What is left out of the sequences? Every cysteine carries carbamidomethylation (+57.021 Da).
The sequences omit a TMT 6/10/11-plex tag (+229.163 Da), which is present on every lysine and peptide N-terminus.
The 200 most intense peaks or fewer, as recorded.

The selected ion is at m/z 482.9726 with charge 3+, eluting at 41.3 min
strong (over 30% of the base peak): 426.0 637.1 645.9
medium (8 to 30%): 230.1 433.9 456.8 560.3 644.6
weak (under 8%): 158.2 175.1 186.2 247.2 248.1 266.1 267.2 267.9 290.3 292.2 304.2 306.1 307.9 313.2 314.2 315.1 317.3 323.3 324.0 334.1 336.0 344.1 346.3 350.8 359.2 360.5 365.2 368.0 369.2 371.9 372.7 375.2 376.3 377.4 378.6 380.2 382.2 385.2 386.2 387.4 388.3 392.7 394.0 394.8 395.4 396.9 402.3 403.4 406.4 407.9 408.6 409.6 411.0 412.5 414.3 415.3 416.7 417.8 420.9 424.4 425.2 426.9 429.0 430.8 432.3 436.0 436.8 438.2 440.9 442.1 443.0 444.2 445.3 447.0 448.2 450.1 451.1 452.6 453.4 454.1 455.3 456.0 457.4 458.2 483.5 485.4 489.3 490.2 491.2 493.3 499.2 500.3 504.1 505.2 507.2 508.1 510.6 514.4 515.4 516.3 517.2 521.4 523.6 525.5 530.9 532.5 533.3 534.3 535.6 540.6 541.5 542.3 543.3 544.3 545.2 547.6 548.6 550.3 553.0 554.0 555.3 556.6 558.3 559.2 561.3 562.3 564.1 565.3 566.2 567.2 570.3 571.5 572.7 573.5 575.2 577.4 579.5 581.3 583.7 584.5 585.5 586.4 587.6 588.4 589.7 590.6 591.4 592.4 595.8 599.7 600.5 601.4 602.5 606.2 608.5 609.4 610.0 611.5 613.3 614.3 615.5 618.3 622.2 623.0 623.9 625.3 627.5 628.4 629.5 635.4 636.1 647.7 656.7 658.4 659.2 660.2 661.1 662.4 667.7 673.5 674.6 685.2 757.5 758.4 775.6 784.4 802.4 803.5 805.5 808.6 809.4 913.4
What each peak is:
* 175.1 = y1+
* 489.3 = b3+
* 560.3 = b4+
* 673.5 = b5+
* 802.4 = b6+
* 637.1 = b8++
* 490.2 = b3+ isotope
* 561.3 = b4+ isotope
* 803.5 = b6+ isotope
Possible identities:
  SATALEIKR [99%]
Calculated monoisotopic mass: 1445.8972 Da
Mass error: -0.8 ppm
Matched intensity: 11%
Bond coverage: 5 of 8
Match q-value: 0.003
Protein's organism: Pelagomonas calceolata
Residues whose order the peaks leave open: S1-T3, I7-K8

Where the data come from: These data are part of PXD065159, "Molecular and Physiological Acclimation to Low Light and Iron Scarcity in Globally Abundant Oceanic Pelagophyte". Sample origin: Pelagomonas calceolata. Experimental condition: strain: CCMP1756; material: cells; medium: Aquil synthetic seawater; mixed conditions: iron replete, deplete and resupply at high and low light, day and night, plus pooled reference; fraction: 4. Digestion: trypsin. For these measurements the instrument was LTQ Orbitrap Velos and fragmentation was done by CID. Expect fragment mass errors of up to 0.5 m/z.